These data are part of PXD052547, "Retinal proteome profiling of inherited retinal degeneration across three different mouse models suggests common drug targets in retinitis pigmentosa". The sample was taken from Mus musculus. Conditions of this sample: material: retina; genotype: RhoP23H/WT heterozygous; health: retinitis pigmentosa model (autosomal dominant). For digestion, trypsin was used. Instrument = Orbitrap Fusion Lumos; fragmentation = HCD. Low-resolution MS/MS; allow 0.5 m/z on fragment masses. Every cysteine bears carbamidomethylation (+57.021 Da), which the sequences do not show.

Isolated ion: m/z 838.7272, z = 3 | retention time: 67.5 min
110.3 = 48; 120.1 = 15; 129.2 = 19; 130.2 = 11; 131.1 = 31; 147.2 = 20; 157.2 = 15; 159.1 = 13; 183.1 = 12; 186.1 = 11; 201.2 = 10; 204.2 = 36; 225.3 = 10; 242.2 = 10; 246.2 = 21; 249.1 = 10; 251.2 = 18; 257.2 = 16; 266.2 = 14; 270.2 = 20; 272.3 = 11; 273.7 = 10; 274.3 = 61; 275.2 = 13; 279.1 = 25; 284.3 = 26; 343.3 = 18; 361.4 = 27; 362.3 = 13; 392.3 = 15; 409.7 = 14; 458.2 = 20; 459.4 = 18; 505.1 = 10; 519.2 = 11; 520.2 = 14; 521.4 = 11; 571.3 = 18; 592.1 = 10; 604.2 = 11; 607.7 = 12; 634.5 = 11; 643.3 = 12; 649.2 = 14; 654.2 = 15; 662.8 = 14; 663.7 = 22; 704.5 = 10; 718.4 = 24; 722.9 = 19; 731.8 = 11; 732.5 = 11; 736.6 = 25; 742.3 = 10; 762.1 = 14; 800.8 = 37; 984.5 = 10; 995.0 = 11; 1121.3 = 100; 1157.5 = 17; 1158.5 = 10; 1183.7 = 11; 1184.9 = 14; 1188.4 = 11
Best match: ICSWSLDMLSHPQDSMELVHK as its M+1 isotope - 0.75; or none of these - 0.25
Observed mass: 2513.160 Da (M+1 peak)
Marked peaks:
110.3 = 48 "imm. H"; 120.1 = 15 "unassigned"; 129.2 = 19 "y1-H2O"; 130.2 = 11 "unassigned"; 131.1 = 31 "unassigned"; 147.2 = 20 "y1"; 157.2 = 15 "unassigned"; 159.1 = 13 "imm. W"; 183.1 = 12 "unassigned"; 186.1 = 11 "unassigned"; 201.2 = 10 "unassigned"; 204.2 = 36 "unassigned"; 225.3 = 10 "unassigned"; 242.2 = 10 "unassigned"; 246.2 = 21 "a2"; 249.1 = 10 "unassigned"; 251.2 = 18 "unassigned"; 257.2 = 16 "unassigned"; 266.2 = 14 "y2-H2O"; 270.2 = 20 "unassigned"; 272.3 = 11 "unassigned"; 273.7 = 10 "unassigned"; 274.3 = 61 "b2"; 275.2 = 13 "unassigned"; 279.1 = 25 "unassigned"; 284.3 = 26 "y2"; 343.3 = 18 "b3-H2O"; 361.4 = 27 "b3"; 362.3 = 13 "unassigned"; 392.3 = 15 "unassigned"; 409.7 = 14 "unassigned"; 458.2 = 20 "unassigned"; 459.4 = 18 "unassigned"; 505.1 = 10 "unassigned"; 519.2 = 11 "unassigned"; 520.2 = 14 "unassigned"; 521.4 = 11 "unassigned"; 571.3 = 18 "unassigned"; 592.1 = 10 "unassigned"; 604.2 = 11 "unassigned"; 607.7 = 12 "unassigned"; 634.5 = 11 "b5"; 643.3 = 12 "unassigned"; 649.2 = 14 "unassigned"; 654.2 = 15 "unassigned"; 662.8 = 14 "unassigned"; 663.7 = 22 "unassigned"; 704.5 = 10 "y12²⁺"; 718.4 = 24 "unassigned"; 722.9 = 19 "unassigned"; 731.8 = 11 "unassigned"; 732.5 = 11 "unassigned"; 736.6 = 25 "unassigned"; 742.3 = 10 "unassigned"; 762.1 = 14 "unassigned"; 800.8 = 37 "y20³⁺"; 984.5 = 10 "unassigned"; 995.0 = 11 "unassigned"; 1121.3 = 100 "unassigned"; 1157.5 = 17 "unassigned"; 1158.5 = 10 "unassigned"; 1183.7 = 11 "y10"; 1184.9 = 14 "unassigned"; 1188.4 = 11 "unassigned"